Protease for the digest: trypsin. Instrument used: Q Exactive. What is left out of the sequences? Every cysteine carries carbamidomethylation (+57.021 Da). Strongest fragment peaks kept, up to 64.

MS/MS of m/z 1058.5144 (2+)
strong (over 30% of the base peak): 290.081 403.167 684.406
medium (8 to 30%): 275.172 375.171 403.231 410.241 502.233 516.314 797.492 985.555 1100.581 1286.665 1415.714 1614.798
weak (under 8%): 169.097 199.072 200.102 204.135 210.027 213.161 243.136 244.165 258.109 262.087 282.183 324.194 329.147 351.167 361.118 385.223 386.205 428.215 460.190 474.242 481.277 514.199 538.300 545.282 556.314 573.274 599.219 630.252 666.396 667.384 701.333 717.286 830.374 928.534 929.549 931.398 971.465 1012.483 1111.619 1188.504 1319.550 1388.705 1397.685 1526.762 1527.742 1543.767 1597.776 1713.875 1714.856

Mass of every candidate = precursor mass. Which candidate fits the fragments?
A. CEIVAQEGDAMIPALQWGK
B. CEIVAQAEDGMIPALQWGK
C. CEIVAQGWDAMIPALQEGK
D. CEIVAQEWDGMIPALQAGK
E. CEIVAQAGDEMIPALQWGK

Chosen: D (CEIVAQEWDGMIPALQAGK).

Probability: 0.99
Marked peaks: 169.097 is int PA; 200.102 is int AQ; 204.135 is y2; 213.161 is int IV; 243.136 is int EI; 258.109 is int QE; 262.087 is a2; 275.172 is y3; 282.183 is int IPA; 290.081 is b2; 329.147 is int AQE; 375.171 is a3; 385.223 is y4-H2O; 386.205 is y4-NH3; 403.167 is b3; 403.231 is y4; 410.241 is int PALQ; 428.215 is int VAQE; 474.242 is a4; 481.277 is int PALQA; 502.233 is b4; 516.314 is y5; 538.300 is int PALQAG; 545.282 is a5; 573.274 is b5; 667.384 is y7-NH3; 684.406 is y7; 701.333 is b6; 797.492 is y8; 830.374 is b7; 928.534 is y9; 985.555 is y10; 1100.581 is y11; 1188.504 is b10; 1286.665 is y12; 1319.550 is b11; 1397.685 is y13-H2O; 1415.714 is y13; 1543.767 is y14; 1597.776 is y15-NH3; 1614.798 is y15; 1713.875 is y16